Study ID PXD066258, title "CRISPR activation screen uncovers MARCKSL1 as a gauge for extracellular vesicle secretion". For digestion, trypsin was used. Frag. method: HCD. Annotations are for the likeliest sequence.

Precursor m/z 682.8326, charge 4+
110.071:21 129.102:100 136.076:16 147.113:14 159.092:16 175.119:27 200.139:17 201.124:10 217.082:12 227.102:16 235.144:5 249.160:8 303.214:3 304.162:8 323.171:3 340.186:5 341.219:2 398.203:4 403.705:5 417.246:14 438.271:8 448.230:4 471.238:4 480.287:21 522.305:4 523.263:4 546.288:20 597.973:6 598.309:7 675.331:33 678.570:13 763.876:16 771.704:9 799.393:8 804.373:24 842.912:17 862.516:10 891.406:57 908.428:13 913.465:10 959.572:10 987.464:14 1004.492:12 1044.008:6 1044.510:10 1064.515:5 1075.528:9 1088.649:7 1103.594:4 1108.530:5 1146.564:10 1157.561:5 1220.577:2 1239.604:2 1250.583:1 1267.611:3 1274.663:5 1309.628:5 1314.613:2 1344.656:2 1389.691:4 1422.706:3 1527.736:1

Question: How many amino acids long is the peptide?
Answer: 25 amino acid residues.

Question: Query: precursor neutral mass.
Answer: Using (m/z − 1.00728) × 4, the mass is 2727.301 Da.

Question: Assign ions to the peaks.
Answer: H immonium at 110.07; y1 at 175.12; AK internal at 200.14; IS internal at 201.12; b2 at 217.08; PE internal at 227.10; y2 at 304.16; PEI internal at 340.19; b4-H2O at 398.20; y3 at 417.25; b9-H2O²⁺ at 448.23; y4 at 546.29; y5 at 675.33; parent-NH3⁴⁺ at 678.57; y13²⁺ at 763.88; y21³⁺ at 771.70; y14²⁺ at 799.39; y6 at 804.37; y15²⁺ at 842.91; y7 at 891.41; y16²⁺ at 908.43; b9 at 913.47; y18²⁺ at 987.46; y8 at 1004.49; y19²⁺ at 1044.01; b10 at 1044.51; y9 at 1075.53; y20²⁺ at 1108.53; y10 at 1146.56; y11 at 1274.66; y12 at 1389.69

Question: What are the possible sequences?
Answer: {"ESAKPEISAMSAHDKAALSEEELER": 0.99}

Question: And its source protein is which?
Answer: Eukaryotic translation initiation factor 4 gamma 3 (EIF4G3, O43432), residues 1200 to 1224.

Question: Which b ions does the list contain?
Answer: b2, b9 and b10.